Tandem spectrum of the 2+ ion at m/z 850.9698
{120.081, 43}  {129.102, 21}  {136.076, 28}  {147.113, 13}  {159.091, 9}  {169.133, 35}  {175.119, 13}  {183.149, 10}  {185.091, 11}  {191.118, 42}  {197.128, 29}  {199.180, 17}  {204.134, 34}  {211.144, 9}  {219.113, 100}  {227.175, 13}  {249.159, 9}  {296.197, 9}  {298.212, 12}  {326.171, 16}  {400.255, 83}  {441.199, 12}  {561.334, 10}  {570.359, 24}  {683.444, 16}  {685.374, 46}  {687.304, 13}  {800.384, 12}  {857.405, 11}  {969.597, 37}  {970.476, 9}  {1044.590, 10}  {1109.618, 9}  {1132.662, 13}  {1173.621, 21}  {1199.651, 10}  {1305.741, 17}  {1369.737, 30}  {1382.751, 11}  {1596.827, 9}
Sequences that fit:
1. FALPVEDM[Oxidation]VLGLPVGK [99%]
Modifications: oxidation on M8; Mass error: +1.9 ppm; Intensity explained: 71%; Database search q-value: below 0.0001
Fragment annotation: 120.081: imm F, 129.102: y1-18, 147.113: y1, 169.133: int(PV-28), 183.149: int(LP-28), 191.118: a2, 197.128: int(PV), 204.134: y2, 211.144: int(LP), 219.113: b2, 326.171: int(PVE), 400.255: y4, 441.199: int(PVED), 570.359: y6, 683.444: y7, 685.374: y13^2+, 687.304: int(PVEDM[Oxidation]V), 1109.618: y11-64, 1173.621: y11, 1305.741: y13-64, 1369.737: y13

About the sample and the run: Material from Arabidopsis thaliana was analysed. The study asks which proteins are near the Arabidopsis FRIENDLY (FMT) protein during translation, using TurboID proximity labelling. Seedlings expressing Turbo-FMT or the Turbo-YFP control were labelled with biotin, with or without prior cycloheximide to block translation. Biotinylated proteins were purified and identified by LC-MS/MS. Sample details: material: seedlings; time: 8 days growth, 6 h biotin labelling; medium: liquid medium; extract: streptavidin-purified biotinylated proteins, on-bead trypsin digest. The digest was prepared with trypsin. What were the spectra measured on? Q Exactive Plus.